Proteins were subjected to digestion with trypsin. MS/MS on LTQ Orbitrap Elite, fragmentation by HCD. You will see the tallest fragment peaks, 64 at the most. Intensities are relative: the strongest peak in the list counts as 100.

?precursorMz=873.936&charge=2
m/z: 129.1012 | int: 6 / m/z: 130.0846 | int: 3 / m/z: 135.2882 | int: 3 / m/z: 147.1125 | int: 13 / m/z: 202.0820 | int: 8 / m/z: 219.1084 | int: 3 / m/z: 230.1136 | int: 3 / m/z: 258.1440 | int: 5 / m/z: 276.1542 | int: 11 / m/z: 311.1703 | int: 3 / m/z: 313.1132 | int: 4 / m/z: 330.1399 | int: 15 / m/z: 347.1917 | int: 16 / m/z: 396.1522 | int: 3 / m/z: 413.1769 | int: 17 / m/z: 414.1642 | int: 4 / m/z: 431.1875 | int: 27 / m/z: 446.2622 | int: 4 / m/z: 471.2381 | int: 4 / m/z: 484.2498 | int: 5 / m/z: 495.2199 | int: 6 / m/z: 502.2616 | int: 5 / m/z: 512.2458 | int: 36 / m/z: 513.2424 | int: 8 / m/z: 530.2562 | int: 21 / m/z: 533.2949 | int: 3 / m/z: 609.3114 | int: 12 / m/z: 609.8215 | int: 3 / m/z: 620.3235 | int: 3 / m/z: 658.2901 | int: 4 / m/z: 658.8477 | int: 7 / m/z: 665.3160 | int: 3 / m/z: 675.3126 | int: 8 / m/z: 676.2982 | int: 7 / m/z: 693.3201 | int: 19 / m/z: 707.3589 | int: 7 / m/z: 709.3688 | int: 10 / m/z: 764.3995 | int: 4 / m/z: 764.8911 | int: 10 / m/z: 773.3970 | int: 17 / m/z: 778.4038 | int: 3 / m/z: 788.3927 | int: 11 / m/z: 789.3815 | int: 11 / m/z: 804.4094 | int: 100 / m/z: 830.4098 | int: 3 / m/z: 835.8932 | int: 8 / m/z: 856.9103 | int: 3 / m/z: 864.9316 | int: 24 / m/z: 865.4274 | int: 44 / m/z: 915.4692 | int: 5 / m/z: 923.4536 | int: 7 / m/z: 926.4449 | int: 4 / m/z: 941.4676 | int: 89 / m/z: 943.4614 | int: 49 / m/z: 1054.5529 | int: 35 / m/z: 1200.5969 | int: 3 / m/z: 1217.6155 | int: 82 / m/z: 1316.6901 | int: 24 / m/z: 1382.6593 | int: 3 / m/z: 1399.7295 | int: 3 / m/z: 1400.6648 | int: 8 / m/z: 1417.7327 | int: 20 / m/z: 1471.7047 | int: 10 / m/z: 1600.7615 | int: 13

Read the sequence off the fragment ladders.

For precursor m/z 873.936 and charge 2+: neutral mass 1745.857 Da.

The y ions, taken from the C-terminus, build up from water plus a proton (19.018):
y1 147.1125: +128.0947 = K
y2 276.1542: +129.0417 = E
y3 347.1917: +71.0375 = A
y4 446.2622: +99.0705 = V
y5 533.2949: +87.0327 = S
y6 620.3235: +87.0286 = S
y7 707.3589: +87.0354 = S
y8 804.4094: +97.0505 = P
y9 941.4676: +137.0582 = H
y10 1054.5529: +113.0853 = L/I
y11 1217.6155: +163.0626 = Y
y12 1316.6901: +99.0746 = V
y13 1417.7327: +101.0426 = T
Difference between MH+ and the last y ion: 329.13 = an unresolved gap

b ladder, read from the N-terminal end, beginning with a proton (1.007):
b2 202.0820: +201.0747 = possibly N + S
b3 330.1399: +128.0579 = Q
b4 431.1875: +101.0476 = T
b5 530.2562: +99.0687 = V
b6 693.3201: +163.0639 = Y
b8 943.4614: +250.1413 = possibly H + L/I
b? 1471.7047: +528.2433 = an unresolved gap
b? 1600.7615: +129.0568 = E
Delta mass, final b ion to full peptide (MH+ minus water): 128.09 = K

Sequence with mass gaps: <201.0747>QTVYLHPSSSVAEK. Each L may be isoleucine.

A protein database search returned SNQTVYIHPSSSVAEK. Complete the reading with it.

The gap of 201.0747 is SN, calculated 201.075.
Peptide mass: 1745.858 Da (calculated).

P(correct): 99%
Explained peaks: y(1) = 147.1125, y(2) = 276.1542, y(3) = 347.1917, y(4) = 446.2622, y(5) = 533.2949, y(6) = 620.3235, y(7) = 707.3589, y(8) = 804.4094, y(9) = 941.4676, y(9)++ = 471.2381, y(10) = 1054.5529, y(11) = 1217.6155, y(11)++ = 609.3114, y(12) = 1316.6901, y(12)++ = 658.8477, y(13) = 1417.7327, y(13)++ = 709.3688, y(14)++ = 773.3970, b(2) = 202.0820, b(3) = 330.1399, b(4) = 431.1875, b(5) = 530.2562, b(6) = 693.3201, b(8) = 943.4614, b(14) = 1471.7047, b(15) = 1600.7615, y(1)-H2O = 129.1012, y(1)-NH3 = 130.0846, y(2)-H2O = 258.1440, y(9)-H2O = 923.4536, y(11)-NH3 = 1200.5969, y(13)-H2O = 1399.7295, y(14)-H2O++ = 764.3995, y(14)-NH3++ = 764.8911, b(3)-NH3 = 313.1132, b(4)-H2O = 413.1769, b(4)-NH3 = 414.1642, b(5)-H2O = 512.2458, b(6)-H2O = 675.3126, b(6)-NH3 = 676.2982, b(7)-H2O = 788.3927, b(7)-NH3 = 789.3815, b(13)-H2O = 1382.6593, a(5) = 502.2616, a(8) = 915.4692, precursor-H2O++ = 864.9316, precursor-NH3++ = 865.4274, int. QT = 230.1136